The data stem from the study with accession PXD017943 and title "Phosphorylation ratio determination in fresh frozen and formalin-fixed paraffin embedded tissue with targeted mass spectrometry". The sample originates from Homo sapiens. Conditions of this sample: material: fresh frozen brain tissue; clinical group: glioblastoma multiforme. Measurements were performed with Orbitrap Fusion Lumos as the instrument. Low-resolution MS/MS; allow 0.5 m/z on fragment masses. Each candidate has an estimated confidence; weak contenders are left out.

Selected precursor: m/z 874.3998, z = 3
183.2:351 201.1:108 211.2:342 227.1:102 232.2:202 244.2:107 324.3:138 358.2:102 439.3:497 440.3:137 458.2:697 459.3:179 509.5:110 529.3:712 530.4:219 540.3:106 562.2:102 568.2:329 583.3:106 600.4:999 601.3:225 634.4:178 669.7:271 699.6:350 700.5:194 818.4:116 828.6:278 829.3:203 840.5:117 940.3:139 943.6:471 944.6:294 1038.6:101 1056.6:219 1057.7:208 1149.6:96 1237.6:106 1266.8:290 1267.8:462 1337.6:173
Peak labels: none made
Peptide call: none found
Observed mass: 2620.178 Da